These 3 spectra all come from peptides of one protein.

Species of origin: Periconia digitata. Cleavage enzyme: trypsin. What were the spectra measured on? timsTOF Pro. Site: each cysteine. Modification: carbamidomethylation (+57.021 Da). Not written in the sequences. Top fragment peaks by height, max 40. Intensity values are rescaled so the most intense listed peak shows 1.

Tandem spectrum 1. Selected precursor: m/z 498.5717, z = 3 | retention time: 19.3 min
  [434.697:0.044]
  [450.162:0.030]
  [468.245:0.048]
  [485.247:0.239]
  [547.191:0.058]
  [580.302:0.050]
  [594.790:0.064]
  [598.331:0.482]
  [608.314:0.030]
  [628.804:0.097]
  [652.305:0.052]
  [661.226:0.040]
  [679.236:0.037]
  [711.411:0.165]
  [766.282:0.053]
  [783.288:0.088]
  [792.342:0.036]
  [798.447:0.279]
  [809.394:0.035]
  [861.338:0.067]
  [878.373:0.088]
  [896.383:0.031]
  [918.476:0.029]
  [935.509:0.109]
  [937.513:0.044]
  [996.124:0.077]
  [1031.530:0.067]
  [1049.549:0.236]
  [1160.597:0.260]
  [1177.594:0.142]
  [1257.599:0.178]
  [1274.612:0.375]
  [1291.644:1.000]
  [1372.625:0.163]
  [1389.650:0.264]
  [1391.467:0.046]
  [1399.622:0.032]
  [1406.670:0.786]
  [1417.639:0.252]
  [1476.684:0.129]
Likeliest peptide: SDNQNHSIIFYR
Match confidence: 99%
Annotation: 485.247: y_3 +FYR; 598.331: y_4 +I; 711.411: y_5 +I; 798.447: y_6 +S; 935.509: y_7 +H; 1049.549: y_8 +N; 1177.594: y_9 +Q; 1291.644: y_10 +N; 1406.670: y_11 +D; 783.288: b_7; 896.383: b_8 +I; 918.476: y_7-NH3; 1031.530: y_8-H2O; 1160.597: y_9-NH3; 580.302: y_9-H2O^2+; 1274.612: y_10-NH3; 1389.650: y_11-NH3; 679.236: b_6-NH3; 766.282: b_7-NH3; 878.373: b_8-H2O

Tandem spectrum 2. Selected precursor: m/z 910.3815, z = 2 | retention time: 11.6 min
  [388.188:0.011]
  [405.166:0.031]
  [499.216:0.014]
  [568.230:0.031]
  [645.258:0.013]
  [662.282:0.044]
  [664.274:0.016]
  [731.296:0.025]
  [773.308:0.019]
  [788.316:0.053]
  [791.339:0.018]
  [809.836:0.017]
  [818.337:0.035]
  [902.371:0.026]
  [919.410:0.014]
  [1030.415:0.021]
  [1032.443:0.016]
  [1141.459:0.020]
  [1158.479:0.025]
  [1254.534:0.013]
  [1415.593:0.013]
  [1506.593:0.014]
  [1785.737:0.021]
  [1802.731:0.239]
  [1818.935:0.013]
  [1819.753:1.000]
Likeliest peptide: GQQGQYQQNGYYDDR
Match confidence: 99%
Annotation: 405.166: y_3 +DDR; 568.230: y_4 +Y; 731.296: y_5 +Y; 788.316: y_6 +G; 902.371: y_7 +N; 1030.415: y_8 +Q; 1158.479: y_9 +Q; 1506.593: y_12 +GQY; 499.216: b_5; 662.282: b_6 +Y; 1032.443: b_9 +QQN; 1415.593: b_12 +GYY; 1141.459: y_9-NH3; 645.258: b_6-NH3; 773.308: b_7-NH3; 1819.753: precursor

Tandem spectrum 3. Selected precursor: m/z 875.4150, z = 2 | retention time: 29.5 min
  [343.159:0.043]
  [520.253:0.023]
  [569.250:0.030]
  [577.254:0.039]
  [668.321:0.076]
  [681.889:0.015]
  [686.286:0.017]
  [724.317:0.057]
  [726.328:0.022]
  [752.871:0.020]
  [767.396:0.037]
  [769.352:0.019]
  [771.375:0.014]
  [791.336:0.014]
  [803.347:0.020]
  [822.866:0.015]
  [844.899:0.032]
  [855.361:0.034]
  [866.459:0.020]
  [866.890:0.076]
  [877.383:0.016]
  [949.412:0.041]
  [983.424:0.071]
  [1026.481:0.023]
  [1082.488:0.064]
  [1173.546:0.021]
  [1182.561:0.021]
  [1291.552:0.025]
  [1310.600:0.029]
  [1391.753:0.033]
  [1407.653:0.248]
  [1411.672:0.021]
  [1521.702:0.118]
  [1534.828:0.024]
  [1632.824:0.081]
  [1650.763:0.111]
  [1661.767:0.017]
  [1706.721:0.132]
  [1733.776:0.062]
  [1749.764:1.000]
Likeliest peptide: VENPEVVQMFGGNSDK
Match confidence: 90%
Annotation: 577.254: y_6; 724.317: y_7 +F; 855.361: y_8 +M; 983.424: y_9 +Q; 1082.488: y_10 +V; 1310.600: y_12 +EV; 1407.653: y_13 +P; 1521.702: y_14 +N; 1650.763: y_15 +E; 343.159: b_3 +VEN; 569.250: b_5 +PE; 668.321: b_6 +V; 767.396: b_7 +V; 1026.481: b_9 +QM; 1173.546: b_10 +F; 866.890: precursor-NH3^2+

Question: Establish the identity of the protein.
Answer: 1,3-beta-glucan synthase (PDIGIT_LOCUS12006, A0A9W4XSC3).